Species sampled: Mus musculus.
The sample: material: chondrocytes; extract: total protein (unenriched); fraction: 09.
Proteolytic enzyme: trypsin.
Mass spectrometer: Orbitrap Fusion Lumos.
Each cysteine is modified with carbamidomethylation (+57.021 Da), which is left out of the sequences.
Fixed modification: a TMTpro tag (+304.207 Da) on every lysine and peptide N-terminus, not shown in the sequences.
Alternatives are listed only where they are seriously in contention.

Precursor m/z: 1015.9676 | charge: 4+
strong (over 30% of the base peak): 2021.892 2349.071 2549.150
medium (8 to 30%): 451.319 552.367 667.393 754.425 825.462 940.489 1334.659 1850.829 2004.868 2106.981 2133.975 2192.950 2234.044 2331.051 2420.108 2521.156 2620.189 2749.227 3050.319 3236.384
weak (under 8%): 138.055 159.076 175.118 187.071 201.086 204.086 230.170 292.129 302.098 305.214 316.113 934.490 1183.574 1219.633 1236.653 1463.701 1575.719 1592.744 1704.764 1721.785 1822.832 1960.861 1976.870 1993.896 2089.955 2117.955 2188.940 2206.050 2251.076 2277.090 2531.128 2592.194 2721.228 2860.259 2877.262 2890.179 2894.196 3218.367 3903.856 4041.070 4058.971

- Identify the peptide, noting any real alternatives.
  SQREEERDEEEEGNIVDAEAEEGDADASDTK
Probability: 0.99

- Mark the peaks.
  451.319 -> y1 +K, 552.367 -> y2 +T, 667.393 -> y3 +D, 754.425 -> y4 +S, 825.462 -> y5 +A, 940.489 -> y6 +D, 1183.574 -> y9 +GDA, 934.490 -> b5, 1219.633 -> b7 +ER, 1334.659 -> b8 +D, 1463.701 -> b9 +E, 1592.744 -> b10 +E, 1721.785 -> b11 +E, 1850.829 -> b12 +E, 2021.892 -> b14 +GN, 2234.044 -> b16 +IV, 2349.071 -> b17 +D, 2420.108 -> b18 +A, 2549.150 -> b19 +E, 2620.189 -> b20 +A, 2749.227 -> b21 +E, 3050.319 -> b24 +EGD, 3236.384 -> b26 +AD, 1575.719 -> b10-17, 1704.764 -> b11-17, 2004.868 -> b14-17, 2117.955 -> b15-17, 2331.051 -> b17-18, 2531.128 -> b19-18, 2860.259 -> b22-18, 3218.367 -> b26-18, 1822.832 -> a12, 1993.896 -> a14, 2206.050 -> a16, 2521.156 -> a19, 2592.194 -> a20, 2721.228 -> a21, 159.076 -> int AS, 187.071 -> int EG, 201.086 -> int AE, 302.098 -> int EGD, 316.113 -> int EEG, 305.214 -> tag ion

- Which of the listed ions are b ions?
  b5, b7, b8, b9, b10, b11, b12, b14, b16, b17, b18, b19, b20, b21, b24 and b26.

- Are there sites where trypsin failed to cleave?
  2 left uncut: after R3 and R7.

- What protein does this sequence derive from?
  DNA-directed RNA polymerase I subunit RPA1 (Polr1a, O35134), residues 1393 to 1423.

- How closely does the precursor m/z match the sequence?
  Referenced to the computed m/z of 1015.9672, the error is +0.4 ppm.